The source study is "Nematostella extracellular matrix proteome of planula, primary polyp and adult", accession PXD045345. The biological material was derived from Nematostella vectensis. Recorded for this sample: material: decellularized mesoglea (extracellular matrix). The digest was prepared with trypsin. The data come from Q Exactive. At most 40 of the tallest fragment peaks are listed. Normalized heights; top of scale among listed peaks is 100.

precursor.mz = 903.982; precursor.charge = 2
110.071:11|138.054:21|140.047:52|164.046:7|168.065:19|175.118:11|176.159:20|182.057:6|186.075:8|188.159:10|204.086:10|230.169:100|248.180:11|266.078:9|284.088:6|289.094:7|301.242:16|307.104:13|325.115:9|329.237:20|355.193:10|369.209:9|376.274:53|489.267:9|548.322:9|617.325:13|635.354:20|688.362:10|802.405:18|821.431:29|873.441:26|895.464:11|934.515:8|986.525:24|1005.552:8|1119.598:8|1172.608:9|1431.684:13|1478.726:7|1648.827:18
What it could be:
* [+229.1629]-VC[+57.0215]QANAIWSGDK[+229.1629]	near certain, 99%
Formula: C73[13C]8H129N19[15N]2O23S | Precursor neutral mass: 1805.949 Da | Residues the ladder does not order: G10-D11
Annotated peaks:
- intact tag, 230.17
- internal-C[+57.0215]Q, 289.09
- a1, 301.24
- b1, 329.24
- y1, 376.27
- b2, 489.27
- y3, 548.32
- b3, 617.33
- y4, 635.35
- b4, 688.36
- b5, 802.41
- y5, 821.43
- b6, 873.44
- precursor-NH3++, 895.46
- y6, 934.52
- b7, 986.53
- y7, 1005.55
- y8, 1119.60
- b8, 1172.61
- b11, 1431.68
- y11, 1478.73